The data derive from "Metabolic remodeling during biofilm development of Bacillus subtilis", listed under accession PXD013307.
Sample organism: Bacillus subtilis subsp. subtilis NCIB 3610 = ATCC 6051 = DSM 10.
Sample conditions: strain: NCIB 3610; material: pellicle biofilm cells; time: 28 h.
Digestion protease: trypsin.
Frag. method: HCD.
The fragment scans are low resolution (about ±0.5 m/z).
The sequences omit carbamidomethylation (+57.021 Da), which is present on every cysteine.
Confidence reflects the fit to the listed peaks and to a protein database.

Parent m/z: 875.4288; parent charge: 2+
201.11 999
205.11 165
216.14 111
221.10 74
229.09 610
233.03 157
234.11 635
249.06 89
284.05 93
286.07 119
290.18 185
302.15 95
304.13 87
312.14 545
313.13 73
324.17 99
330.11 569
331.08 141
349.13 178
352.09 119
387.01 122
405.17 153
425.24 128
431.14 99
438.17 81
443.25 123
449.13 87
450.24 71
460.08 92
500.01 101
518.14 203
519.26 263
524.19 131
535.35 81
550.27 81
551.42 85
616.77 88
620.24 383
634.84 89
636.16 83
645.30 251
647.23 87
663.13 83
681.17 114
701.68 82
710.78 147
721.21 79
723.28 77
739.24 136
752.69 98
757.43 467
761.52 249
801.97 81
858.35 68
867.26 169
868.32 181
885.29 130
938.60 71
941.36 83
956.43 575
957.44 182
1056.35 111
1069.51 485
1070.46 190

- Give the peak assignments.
  201.11 a(2), 234.11 y(2), 229.09 b(2), 956.43 y(9), 330.11 b(3), 312.14 b(3)-H2O, 1069.51 y(10), 757.43 y(7), 620.24 y(6), 519.26 y(5), 761.52 y(14)(2+), 518.14 b(5), 1070.46 y(10) 13C, 957.44 y(9) 13C, 349.13 y(3), 710.78 y(13)(2+), 885.29 y(8), 443.25 b(4)-H2O or y(8)(2+), 681.17 b(6), 216.14 y(2)-H2O, 302.15 a(3), 616.77 y(11)(2+) or b(11)(2+), 535.35 y(10)(2+), 938.60 y(9)-H2O

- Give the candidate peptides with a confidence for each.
  DITMGYLAQHTGLDSK (99%)

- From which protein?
  Putative ATP-binding protein YdiF (ydiF, O05519), residues 65 to 80.

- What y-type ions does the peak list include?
  y2, y3, y5, y6, y7, y8, y9, y10, y13 and y14.

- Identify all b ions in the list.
  b2, b3, b5 and b6.

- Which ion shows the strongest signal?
  The signal at m/z 201.11 corresponds to a(2), namely the first 2 residues (DI), charge 1+, minus CO.